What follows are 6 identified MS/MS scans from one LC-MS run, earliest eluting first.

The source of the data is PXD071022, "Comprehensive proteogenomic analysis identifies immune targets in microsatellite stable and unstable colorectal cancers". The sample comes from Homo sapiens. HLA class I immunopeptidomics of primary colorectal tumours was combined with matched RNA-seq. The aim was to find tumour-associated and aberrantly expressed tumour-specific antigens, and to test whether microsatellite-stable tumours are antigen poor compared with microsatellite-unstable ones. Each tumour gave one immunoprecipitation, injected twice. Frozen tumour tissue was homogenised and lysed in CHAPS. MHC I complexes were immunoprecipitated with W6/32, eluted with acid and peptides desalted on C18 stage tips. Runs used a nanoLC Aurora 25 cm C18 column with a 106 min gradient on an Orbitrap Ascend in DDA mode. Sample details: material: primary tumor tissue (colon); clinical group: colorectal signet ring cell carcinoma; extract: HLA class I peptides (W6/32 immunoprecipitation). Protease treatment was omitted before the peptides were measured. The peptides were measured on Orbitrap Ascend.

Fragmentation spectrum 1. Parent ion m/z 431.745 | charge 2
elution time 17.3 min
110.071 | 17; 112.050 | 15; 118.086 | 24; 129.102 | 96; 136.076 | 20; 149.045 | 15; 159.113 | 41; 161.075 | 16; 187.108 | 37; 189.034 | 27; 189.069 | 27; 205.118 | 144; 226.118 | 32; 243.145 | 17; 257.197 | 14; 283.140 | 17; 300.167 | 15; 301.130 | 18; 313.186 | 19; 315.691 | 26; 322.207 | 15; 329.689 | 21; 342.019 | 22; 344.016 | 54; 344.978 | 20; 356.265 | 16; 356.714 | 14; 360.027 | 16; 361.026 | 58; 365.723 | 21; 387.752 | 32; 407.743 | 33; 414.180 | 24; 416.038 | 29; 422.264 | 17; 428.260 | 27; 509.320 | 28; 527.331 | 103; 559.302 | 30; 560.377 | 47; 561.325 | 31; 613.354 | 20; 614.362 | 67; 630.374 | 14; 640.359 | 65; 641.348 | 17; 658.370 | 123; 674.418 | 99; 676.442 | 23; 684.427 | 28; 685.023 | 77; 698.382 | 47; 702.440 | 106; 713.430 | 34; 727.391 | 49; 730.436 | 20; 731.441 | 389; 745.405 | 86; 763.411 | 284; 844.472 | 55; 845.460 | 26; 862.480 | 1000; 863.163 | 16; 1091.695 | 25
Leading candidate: MGNKKVSV
Match probability: 99%
Also possible: none close
Protein: Large subunit GTPase 1 homolog (LSG1, Q9H089) | Precursor neutral mass: 861.475 Da | Order taken from the database: none
Ion assignments:
110.071 | 17 "?"; 112.050 | 15 "?"; 118.086 | 24 "y1"; 129.102 | 96 "?"; 136.076 | 20 "?"; 149.045 | 15 "?"; 159.113 | 41 "?"; 161.075 | 16 "a2"; 187.108 | 37 "y2-H2O"; 189.034 | 27 "?"; 189.069 | 27 "b2"; 205.118 | 144 "y2"; 226.118 | 32 "?"; 243.145 | 17 "?"; 257.197 | 14 "?"; 283.140 | 17 "?"; 300.167 | 15 "internal GNK"; 301.130 | 18 "?"; 313.186 | 19 "?"; 315.691 | 26 "?"; 322.207 | 15 "?"; 329.689 | 21 "b6^2+"; 342.019 | 22 "?"; 344.016 | 54 "?"; 344.978 | 20 "?"; 356.265 | 16 "internal KKV"; 356.714 | 14 "?"; 360.027 | 16 "?"; 361.026 | 58 "?"; 365.723 | 21 "?"; 387.752 | 32 "?"; 407.743 | 33 "?"; 414.180 | 24 "b4-NH3"; 416.038 | 29 "?"; 422.264 | 17 "?"; 428.260 | 27 "internal GNKK"; 509.320 | 28 "?"; 527.331 | 103 "?"; 559.302 | 30 "b5"; 560.377 | 47 "y5"; 561.325 | 31 "?"; 613.354 | 20 "?"; 614.362 | 67 "?"; 630.374 | 14 "a6"; 640.359 | 65 "b6-H2O"; 641.348 | 17 "b6-NH3"; 658.370 | 123 "b6"; 674.418 | 99 "y6"; 676.442 | 23 "?"; 684.427 | 28 "?"; 685.023 | 77 "?"; 698.382 | 47 "?"; 702.440 | 106 "?"; 713.430 | 34 "y7-H2O"; 727.391 | 49 "b7-H2O"; 730.436 | 20 "?"; 731.441 | 389 "y7"; 745.405 | 86 "b7"; 763.411 | 284 "?"; 844.472 | 55 "?"; 845.460 | 26 "?"; 862.480 | 1000 "p"; 863.163 | 16 "?"; 1091.695 | 25 "?"

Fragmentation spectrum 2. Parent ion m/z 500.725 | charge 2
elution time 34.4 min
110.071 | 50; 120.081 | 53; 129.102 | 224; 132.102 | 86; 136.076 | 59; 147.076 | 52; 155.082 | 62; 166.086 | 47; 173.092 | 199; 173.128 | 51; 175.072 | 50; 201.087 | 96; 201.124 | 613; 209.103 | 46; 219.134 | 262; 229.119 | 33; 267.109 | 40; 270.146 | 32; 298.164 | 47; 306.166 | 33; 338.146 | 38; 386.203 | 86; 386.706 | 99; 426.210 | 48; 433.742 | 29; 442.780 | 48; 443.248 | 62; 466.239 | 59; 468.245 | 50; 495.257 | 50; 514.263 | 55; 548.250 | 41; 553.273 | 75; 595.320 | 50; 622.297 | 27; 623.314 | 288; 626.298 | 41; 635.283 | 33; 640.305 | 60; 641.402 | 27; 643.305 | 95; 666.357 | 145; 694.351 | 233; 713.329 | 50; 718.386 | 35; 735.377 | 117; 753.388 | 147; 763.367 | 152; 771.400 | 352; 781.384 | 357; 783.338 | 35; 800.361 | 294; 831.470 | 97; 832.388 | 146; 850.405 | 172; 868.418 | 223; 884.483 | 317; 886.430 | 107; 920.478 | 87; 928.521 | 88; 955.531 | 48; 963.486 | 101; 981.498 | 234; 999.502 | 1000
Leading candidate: AESSMKNSF
Match probability: 90%
Also possible: none close
Protein: Rab-like protein 6 (RABL6, Q3YEC7) | Precursor neutral mass: 999.435 Da | Order taken from the database: A1-E2, K6-S8
Ion assignments:
110.071 | 50 "?"; 120.081 | 53 "F immonium"; 129.102 | 224 "?"; 132.102 | 86 "?"; 136.076 | 59 "?"; 147.076 | 52 "?"; 155.082 | 62 "?"; 166.086 | 47 "y1"; 173.092 | 199 "a2"; 173.128 | 51 "?"; 175.072 | 50 "?"; 201.087 | 96 "b2"; 201.124 | 613 "?"; 209.103 | 46 "?"; 219.134 | 262 "?"; 229.119 | 33 "?"; 267.109 | 40 "?"; 270.146 | 32 "?"; 298.164 | 47 "?"; 306.166 | 33 "?"; 338.146 | 38 "?"; 386.203 | 86 "?"; 386.706 | 99 "?"; 426.210 | 48 "?"; 433.742 | 29 "?"; 442.780 | 48 "?"; 443.248 | 62 "?"; 466.239 | 59 "?"; 468.245 | 50 "?"; 495.257 | 50 "y4"; 514.263 | 55 "?"; 548.250 | 41 "?"; 553.273 | 75 "?"; 595.320 | 50 "?"; 622.297 | 27 "?"; 623.314 | 288 "?"; 626.298 | 41 "y5"; 635.283 | 33 "?"; 640.305 | 60 "?"; 641.402 | 27 "?"; 643.305 | 95 "?"; 666.357 | 145 "?"; 694.351 | 233 "?"; 713.329 | 50 "y6"; 718.386 | 35 "?"; 735.377 | 117 "?"; 753.388 | 147 "?"; 763.367 | 152 "?"; 771.400 | 352 "?"; 781.384 | 357 "?"; 783.338 | 35 "y7-NH3"; 800.361 | 294 "y7"; 831.470 | 97 "?"; 832.388 | 146 "?"; 850.405 | 172 "?"; 868.418 | 223 "?"; 884.483 | 317 "?"; 886.430 | 107 "?"; 920.478 | 87 "?"; 928.521 | 88 "?"; 955.531 | 48 "?"; 963.486 | 101 "?"; 981.498 | 234 "?"; 999.502 | 1000 "?"
Further peaks fit a co-eluting peptide: DLKEHASSL/2 at m/z 500.26, with 132.102 y1; 219.134 y2; 229.119 b2; 306.166 y3; 514.263 y5; 623.314 b5; 643.305 y6; 694.351 b6; 771.400 y7; 781.384 b7; 868.418 b8; 884.483 y8

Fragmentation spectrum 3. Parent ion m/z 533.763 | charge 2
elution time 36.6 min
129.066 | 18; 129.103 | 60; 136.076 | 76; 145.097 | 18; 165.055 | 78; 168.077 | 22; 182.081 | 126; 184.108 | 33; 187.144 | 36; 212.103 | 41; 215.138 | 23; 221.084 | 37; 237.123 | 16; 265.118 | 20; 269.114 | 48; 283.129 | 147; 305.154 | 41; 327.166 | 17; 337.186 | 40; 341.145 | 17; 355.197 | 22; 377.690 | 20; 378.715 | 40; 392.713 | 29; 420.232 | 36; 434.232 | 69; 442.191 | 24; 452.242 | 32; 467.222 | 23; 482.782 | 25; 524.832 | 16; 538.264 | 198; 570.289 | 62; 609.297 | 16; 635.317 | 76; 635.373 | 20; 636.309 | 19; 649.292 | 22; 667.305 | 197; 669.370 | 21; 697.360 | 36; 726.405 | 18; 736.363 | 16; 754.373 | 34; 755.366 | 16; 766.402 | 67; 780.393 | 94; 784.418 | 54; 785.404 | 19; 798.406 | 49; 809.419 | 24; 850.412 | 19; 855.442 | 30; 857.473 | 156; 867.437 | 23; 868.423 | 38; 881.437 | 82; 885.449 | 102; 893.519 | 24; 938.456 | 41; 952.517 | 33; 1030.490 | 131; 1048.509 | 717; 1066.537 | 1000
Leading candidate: QGTLEAREY
Match probability: 99%
Also possible: none close
Protein: Leukocyte immunoglobulin-like receptor subfamily B member 4 (LILRB4, Q8NHJ6) | Precursor neutral mass: 1065.511 Da | Order taken from the database: R7-E8
Ion assignments:
129.066 | 18 "?"; 129.103 | 60 "?"; 136.076 | 76 "Y immonium"; 145.097 | 18 "?"; 165.055 | 78 "?"; 168.077 | 22 "b2-H2O"; 182.081 | 126 "y1"; 184.108 | 33 "?"; 187.144 | 36 "?"; 212.103 | 41 "?"; 215.138 | 23 "?"; 221.084 | 37 "?"; 237.123 | 16 "?"; 265.118 | 20 "?"; 269.114 | 48 "?"; 283.129 | 147 "?"; 305.154 | 41 "?"; 327.166 | 17 "?"; 337.186 | 40 "?"; 341.145 | 17 "?"; 355.197 | 22 "?"; 377.690 | 20 "?"; 378.715 | 40 "?"; 392.713 | 29 "?"; 420.232 | 36 "?"; 434.232 | 69 "?"; 442.191 | 24 "?"; 452.242 | 32 "?"; 467.222 | 23 "y3"; 482.782 | 25 "?"; 524.832 | 16 "?"; 538.264 | 198 "y4"; 570.289 | 62 "?"; 609.297 | 16 "?"; 635.317 | 76 "?"; 635.373 | 20 "?"; 636.309 | 19 "?"; 649.292 | 22 "y5-H2O"; 667.305 | 197 "y5"; 669.370 | 21 "?"; 697.360 | 36 "?"; 726.405 | 18 "?"; 736.363 | 16 "?"; 754.373 | 34 "?"; 755.366 | 16 "?"; 766.402 | 67 "?"; 780.393 | 94 "y6"; 784.418 | 54 "?"; 785.404 | 19 "?"; 798.406 | 49 "?"; 809.419 | 24 "?"; 850.412 | 19 "?"; 855.442 | 30 "?"; 857.473 | 156 "?"; 867.437 | 23 "b8-H2O"; 868.423 | 38 "b8-NH3"; 881.437 | 82 "y7"; 885.449 | 102 "b8"; 893.519 | 24 "?"; 938.456 | 41 "y8"; 952.517 | 33 "?"; 1030.490 | 131 "?"; 1048.509 | 717 "?"; 1066.537 | 1000 "?"

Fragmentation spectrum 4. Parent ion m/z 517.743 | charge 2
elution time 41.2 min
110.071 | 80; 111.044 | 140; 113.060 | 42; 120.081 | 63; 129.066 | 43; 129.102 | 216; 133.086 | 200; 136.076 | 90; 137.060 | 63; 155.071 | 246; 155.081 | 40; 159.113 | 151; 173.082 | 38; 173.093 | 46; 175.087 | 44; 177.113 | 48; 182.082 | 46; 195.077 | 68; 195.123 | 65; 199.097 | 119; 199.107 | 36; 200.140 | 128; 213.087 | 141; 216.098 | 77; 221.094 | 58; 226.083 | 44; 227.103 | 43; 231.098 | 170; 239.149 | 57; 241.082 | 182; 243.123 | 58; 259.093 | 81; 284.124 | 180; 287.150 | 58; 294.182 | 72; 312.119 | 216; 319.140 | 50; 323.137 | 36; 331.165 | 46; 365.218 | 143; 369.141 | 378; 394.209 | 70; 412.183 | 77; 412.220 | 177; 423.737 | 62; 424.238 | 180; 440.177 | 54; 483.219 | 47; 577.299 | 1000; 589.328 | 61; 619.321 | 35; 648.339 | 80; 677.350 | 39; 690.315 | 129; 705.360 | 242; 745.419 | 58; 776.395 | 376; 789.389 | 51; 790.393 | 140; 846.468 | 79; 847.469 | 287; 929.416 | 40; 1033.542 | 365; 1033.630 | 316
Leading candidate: EEAGAPDAKF
Match probability: 99%
Also possible: none close
Protein: Arf-GAP with GTPase, ANK repeat and PH domain-containing protein 2 (AGAP2, Q99490) | Precursor neutral mass: 1033.471 Da | Order taken from the database: P6-D7, K9-F10
Ion assignments:
110.071 | 80 "?"; 111.044 | 140 "?"; 113.060 | 42 "?"; 120.081 | 63 "F immonium"; 129.066 | 43 "?"; 129.102 | 216 "?"; 133.086 | 200 "?"; 136.076 | 90 "?"; 137.060 | 63 "?"; 155.071 | 246 "?"; 155.081 | 40 "?"; 159.113 | 151 "?"; 173.082 | 38 "?"; 173.093 | 46 "?"; 175.087 | 44 "?"; 177.113 | 48 "?"; 182.082 | 46 "?"; 195.077 | 68 "?"; 195.123 | 65 "?"; 199.097 | 119 "?"; 199.107 | 36 "?"; 200.140 | 128 "?"; 213.087 | 141 "?"; 216.098 | 77 "?"; 221.094 | 58 "?"; 226.083 | 44 "?"; 227.103 | 43 "?"; 231.098 | 170 "a2"; 239.149 | 57 "?"; 241.082 | 182 "b2-H2O"; 243.123 | 58 "?"; 259.093 | 81 "b2"; 284.124 | 180 "internal APD"; 287.150 | 58 "?"; 294.182 | 72 "y2"; 312.119 | 216 "b3-H2O"; 319.140 | 50 "?"; 323.137 | 36 "?"; 331.165 | 46 "?"; 365.218 | 143 "y3"; 369.141 | 378 "b4-H2O"; 394.209 | 70 "?"; 412.183 | 77 "?"; 412.220 | 177 "internal PDAK"; 423.737 | 62 "?"; 424.238 | 180 "?"; 440.177 | 54 "b5-H2O"; 483.219 | 47 "?"; 577.299 | 1000 "y5"; 589.328 | 61 "?"; 619.321 | 35 "?"; 648.339 | 80 "y6"; 677.350 | 39 "?"; 690.315 | 129 "?"; 705.360 | 242 "y7"; 745.419 | 58 "?"; 776.395 | 376 "y8"; 789.389 | 51 "?"; 790.393 | 140 "?"; 846.468 | 79 "?"; 847.469 | 287 "?"; 929.416 | 40 "?"; 1033.542 | 365 "?"; 1033.630 | 316 "?"

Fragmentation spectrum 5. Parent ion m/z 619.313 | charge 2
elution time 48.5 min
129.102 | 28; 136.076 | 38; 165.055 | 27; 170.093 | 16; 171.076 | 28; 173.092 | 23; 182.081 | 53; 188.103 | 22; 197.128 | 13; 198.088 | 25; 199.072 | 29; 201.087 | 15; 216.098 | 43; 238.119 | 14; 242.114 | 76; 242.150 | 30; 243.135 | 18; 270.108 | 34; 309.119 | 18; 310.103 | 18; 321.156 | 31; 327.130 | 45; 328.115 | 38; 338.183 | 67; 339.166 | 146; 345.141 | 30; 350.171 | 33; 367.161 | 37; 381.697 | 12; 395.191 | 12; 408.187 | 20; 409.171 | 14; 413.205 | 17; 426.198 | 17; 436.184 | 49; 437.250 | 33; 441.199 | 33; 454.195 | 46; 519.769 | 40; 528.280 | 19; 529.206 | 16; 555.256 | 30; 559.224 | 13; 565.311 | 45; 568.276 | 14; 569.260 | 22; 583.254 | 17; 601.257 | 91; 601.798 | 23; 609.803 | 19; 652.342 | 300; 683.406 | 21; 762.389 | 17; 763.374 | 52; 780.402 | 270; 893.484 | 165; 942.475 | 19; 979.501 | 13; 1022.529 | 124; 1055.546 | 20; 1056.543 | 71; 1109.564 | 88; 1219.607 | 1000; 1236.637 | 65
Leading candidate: QSELQSQVRY
Match probability: 99%
Also possible: none close
Protein: LIM and SH3 domain protein 1 (LASP1, Q14847) | Precursor neutral mass: 1236.611 Da | Order taken from the database: none
Ion assignments:
129.102 | 28 "?"; 136.076 | 38 "Y immonium"; 165.055 | 27 "?"; 170.093 | 16 "?"; 171.076 | 28 "?"; 173.092 | 23 "?"; 182.081 | 53 "y1"; 188.103 | 22 "a2"; 197.128 | 13 "?"; 198.088 | 25 "b2-H2O"; 199.072 | 29 "b2-NH3"; 201.087 | 15 "?"; 216.098 | 43 "b2"; 238.119 | 14 "?"; 242.114 | 76 "?"; 242.150 | 30 "internal LQ"; 243.135 | 18 "internal EL"; 270.108 | 34 "?"; 309.119 | 18 "?"; 310.103 | 18 "?"; 321.156 | 31 "y2-NH3"; 327.130 | 45 "b3-H2O"; 328.115 | 38 "b3-NH3"; 338.183 | 67 "y2"; 339.166 | 146 "?"; 345.141 | 30 "b3"; 350.171 | 33 "?"; 367.161 | 37 "?"; 381.697 | 12 "y6-H2O^2+"; 395.191 | 12 "?"; 408.187 | 20 "?"; 409.171 | 14 "?"; 413.205 | 17 "?"; 426.198 | 17 "?"; 436.184 | 49 "?"; 437.250 | 33 "y3"; 441.199 | 33 "b4-NH3"; 454.195 | 46 "?"; 519.769 | 40 "b9-H2O^2+"; 528.280 | 19 "?"; 529.206 | 16 "?"; 555.256 | 30 "?"; 559.224 | 13 "?"; 565.311 | 45 "y4"; 568.276 | 14 "b5-H2O"; 569.260 | 22 "b5-NH3"; 583.254 | 17 "?"; 601.257 | 91 "?"; 601.798 | 23 "?"; 609.803 | 19 "?"; 652.342 | 300 "y5"; 683.406 | 21 "?"; 762.389 | 17 "y6-H2O"; 763.374 | 52 "y6-NH3"; 780.402 | 270 "y6"; 893.484 | 165 "y7"; 942.475 | 19 "?"; 979.501 | 13 "?"; 1022.529 | 124 "y8"; 1055.546 | 20 "?"; 1056.543 | 71 "b9"; 1109.564 | 88 "y9"; 1219.607 | 1000 "?"; 1236.637 | 65 "?"

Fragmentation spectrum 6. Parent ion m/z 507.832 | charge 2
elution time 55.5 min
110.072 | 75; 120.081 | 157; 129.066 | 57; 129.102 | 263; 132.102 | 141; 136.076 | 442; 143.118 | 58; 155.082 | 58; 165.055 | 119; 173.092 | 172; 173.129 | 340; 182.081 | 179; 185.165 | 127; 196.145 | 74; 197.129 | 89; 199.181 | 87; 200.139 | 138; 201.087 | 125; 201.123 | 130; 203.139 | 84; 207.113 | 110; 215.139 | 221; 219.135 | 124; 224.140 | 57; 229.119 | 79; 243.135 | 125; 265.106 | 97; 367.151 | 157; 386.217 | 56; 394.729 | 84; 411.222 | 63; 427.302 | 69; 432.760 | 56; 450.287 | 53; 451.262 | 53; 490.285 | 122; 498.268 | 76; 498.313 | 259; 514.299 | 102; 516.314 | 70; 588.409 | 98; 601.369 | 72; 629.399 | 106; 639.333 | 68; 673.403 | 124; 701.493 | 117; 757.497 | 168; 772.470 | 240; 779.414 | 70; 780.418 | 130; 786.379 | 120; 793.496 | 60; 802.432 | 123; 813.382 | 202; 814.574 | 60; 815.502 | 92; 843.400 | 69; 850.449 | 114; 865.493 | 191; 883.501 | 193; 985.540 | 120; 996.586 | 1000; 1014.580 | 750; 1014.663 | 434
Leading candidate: AEILLKKSL
Match probability: 90%
Also possible: none close
Protein: Importin-8 (IPO8, O15397) | Precursor neutral mass: 1013.649 Da | Order taken from the database: A1-E2, L5-K7
Ion assignments:
110.072 | 75 "?"; 120.081 | 157 "?"; 129.066 | 57 "?"; 129.102 | 263 "?"; 132.102 | 141 "y1"; 136.076 | 442 "?"; 143.118 | 58 "?"; 155.082 | 58 "?"; 165.055 | 119 "?"; 173.092 | 172 "a2"; 173.129 | 340 "?"; 182.081 | 179 "?"; 185.165 | 127 "?"; 196.145 | 74 "?"; 197.129 | 89 "?"; 199.181 | 87 "?"; 200.139 | 138 "?"; 201.087 | 125 "b2"; 201.123 | 130 "y2-H2O"; 203.139 | 84 "?"; 207.113 | 110 "?"; 215.139 | 221 "?"; 219.135 | 124 "y2"; 224.140 | 57 "?"; 229.119 | 79 "?"; 243.135 | 125 "?"; 265.106 | 97 "?"; 367.151 | 157 "?"; 386.217 | 56 "?"; 394.729 | 84 "?"; 411.222 | 63 "?"; 427.302 | 69 "?"; 432.760 | 56 "?"; 450.287 | 53 "?"; 451.262 | 53 "?"; 490.285 | 122 "?"; 498.268 | 76 "?"; 498.313 | 259 "?"; 514.299 | 102 "?"; 516.314 | 70 "?"; 588.409 | 98 "y5"; 601.369 | 72 "?"; 629.399 | 106 "?"; 639.333 | 68 "?"; 673.403 | 124 "?"; 701.493 | 117 "y6"; 757.497 | 168 "?"; 772.470 | 240 "?"; 779.414 | 70 "?"; 780.418 | 130 "?"; 786.379 | 120 "?"; 793.496 | 60 "?"; 802.432 | 123 "?"; 813.382 | 202 "?"; 814.574 | 60 "y7"; 815.502 | 92 "?"; 843.400 | 69 "?"; 850.449 | 114 "?"; 865.493 | 191 "?"; 883.501 | 193 "?"; 985.540 | 120 "?"; 996.586 | 1000 "?"; 1014.580 | 750 "?"; 1014.663 | 434 "p"